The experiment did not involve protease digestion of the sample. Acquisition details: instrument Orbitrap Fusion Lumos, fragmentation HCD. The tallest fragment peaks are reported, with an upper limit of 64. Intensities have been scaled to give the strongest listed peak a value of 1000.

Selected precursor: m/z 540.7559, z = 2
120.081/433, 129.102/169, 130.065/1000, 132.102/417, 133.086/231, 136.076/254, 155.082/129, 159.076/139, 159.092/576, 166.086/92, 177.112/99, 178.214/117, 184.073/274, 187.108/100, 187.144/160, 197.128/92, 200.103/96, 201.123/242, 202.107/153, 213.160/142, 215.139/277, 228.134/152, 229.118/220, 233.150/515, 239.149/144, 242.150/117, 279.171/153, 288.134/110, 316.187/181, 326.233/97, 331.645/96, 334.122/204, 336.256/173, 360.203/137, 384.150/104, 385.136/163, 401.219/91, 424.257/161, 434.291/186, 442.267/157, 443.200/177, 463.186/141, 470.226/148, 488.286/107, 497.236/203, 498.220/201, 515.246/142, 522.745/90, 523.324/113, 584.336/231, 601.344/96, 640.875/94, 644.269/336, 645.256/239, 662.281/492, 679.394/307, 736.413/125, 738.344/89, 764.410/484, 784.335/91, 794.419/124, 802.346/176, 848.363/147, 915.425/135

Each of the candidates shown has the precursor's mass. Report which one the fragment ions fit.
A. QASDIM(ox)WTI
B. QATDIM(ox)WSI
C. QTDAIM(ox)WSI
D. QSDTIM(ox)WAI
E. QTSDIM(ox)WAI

A, sequence QASDIM(ox)WTI. Totals of matched b and y ions: 6 for A, 2 for B, 1 for C, 1 for D and 1 for E.

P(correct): 99%
Assignments: y1 132.102, imm. W 159.092, b2 200.103, y2-H2O 215.139, y2 233.150, b4-H2O 384.150, b4-NH3 385.136, y3-H2O 401.219, int(SDIM(ox)) 463.186, b5-H2O 497.236, b5-NH3 498.220, b5 515.246, b6-H2O 644.269, b6-NH3 645.256, b6 662.281, b7 848.363